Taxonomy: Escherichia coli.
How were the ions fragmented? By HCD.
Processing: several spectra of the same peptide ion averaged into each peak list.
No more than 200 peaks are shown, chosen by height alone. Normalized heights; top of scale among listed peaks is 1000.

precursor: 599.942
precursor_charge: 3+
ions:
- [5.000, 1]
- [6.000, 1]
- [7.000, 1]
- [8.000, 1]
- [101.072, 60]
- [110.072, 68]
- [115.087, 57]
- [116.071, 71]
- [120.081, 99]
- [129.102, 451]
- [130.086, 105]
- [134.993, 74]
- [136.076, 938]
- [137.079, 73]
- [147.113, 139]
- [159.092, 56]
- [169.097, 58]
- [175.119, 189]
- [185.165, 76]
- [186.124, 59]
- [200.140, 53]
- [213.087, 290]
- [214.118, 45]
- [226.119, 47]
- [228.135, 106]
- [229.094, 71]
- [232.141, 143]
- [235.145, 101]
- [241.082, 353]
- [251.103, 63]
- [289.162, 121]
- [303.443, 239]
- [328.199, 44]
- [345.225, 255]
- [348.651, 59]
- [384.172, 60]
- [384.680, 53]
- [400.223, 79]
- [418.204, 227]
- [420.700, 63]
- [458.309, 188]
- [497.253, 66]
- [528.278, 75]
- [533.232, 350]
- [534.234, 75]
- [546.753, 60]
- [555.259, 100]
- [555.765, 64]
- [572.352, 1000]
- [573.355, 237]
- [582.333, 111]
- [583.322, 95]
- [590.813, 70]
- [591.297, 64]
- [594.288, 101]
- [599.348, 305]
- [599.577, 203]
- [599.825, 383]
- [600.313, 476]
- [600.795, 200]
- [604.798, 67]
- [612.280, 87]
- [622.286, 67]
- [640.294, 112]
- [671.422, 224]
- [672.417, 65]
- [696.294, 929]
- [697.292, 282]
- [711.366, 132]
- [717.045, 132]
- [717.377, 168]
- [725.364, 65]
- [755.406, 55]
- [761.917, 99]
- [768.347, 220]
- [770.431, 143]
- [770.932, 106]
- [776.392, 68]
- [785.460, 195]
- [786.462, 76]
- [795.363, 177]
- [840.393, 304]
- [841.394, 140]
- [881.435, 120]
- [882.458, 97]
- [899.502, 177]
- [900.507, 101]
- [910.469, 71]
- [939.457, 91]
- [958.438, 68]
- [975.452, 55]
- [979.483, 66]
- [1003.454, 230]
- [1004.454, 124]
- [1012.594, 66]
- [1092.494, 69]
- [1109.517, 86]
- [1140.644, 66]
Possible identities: {"VM[Oxidation]HIDLDYVYDENR": 0.99}
PTMs: oxidation on M2
Elemental formula: C78H116N20O27S
Explained intensity: 33%
Backbone bonds with an ion: 11 of 13
Order taken from the database: V1-H3
Fragment annotation:
110.07 → imm H
136.08 → imm Y
137.08 → imm Y isotope
175.12 → y1
289.16 → y2
348.65 → y5++
384.17 → b3
418.20 → y3
420.70 → b7++
497.25 → b4
533.23 → y4
534.23 → y4 isotope
612.28 → b5
696.29 → y5
697.29 → y5 isotope
725.36 → b6
776.39 → b7-CH4SO
795.36 → y6
840.39 → b7
841.39 → b7 isotope
939.46 → b8-CH4SO
975.45 → a8
1003.45 → b8
1004.45 → b8 isotope